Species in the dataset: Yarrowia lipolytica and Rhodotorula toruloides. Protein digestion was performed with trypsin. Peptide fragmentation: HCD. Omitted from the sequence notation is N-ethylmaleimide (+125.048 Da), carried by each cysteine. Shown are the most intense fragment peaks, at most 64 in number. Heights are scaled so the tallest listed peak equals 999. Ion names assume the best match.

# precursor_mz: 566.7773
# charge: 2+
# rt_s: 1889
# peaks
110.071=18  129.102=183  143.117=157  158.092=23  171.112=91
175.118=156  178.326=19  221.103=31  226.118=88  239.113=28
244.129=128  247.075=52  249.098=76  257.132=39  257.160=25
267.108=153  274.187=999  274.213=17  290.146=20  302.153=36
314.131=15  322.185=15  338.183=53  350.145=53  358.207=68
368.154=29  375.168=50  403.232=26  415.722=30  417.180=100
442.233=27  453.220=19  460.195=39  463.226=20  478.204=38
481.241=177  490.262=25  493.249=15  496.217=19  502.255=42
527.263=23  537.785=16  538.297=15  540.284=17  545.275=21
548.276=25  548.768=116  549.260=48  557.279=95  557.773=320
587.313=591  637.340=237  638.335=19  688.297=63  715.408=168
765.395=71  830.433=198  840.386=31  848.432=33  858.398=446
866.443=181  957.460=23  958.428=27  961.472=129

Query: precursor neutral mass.
1131.540 Da, the result of (m/z minus 1.00728) times 2.

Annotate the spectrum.
110.07 -> Imm-H, 158.09 -> y1-NH3, 175.12 -> y1, 239.11 -> a2, 249.10 -> b2-H2O, 267.11 -> b2, 290.15 -> y2, 350.15 -> b3-H2O, 368.15 -> b3, 403.23 -> y3, 463.23 -> int PHLD, 478.20 -> b4-H2O, 493.25 -> y8-H2O++, 496.22 -> b4, 502.26 -> y8++, 540.28 -> y4, 557.77 -> precursor-H2O++, 637.34 -> y5, 765.40 -> y6, 848.43 -> y7-H2O, 866.44 -> y7, 958.43 -> b8

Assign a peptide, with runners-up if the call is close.
EHTQPHLDR
Estimated probability: 99%

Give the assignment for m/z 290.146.
Identity of m/z 290.146: y2 - the last 2 residues (DR), charge 1+.

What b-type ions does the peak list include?
b2, b3, b4 and b8.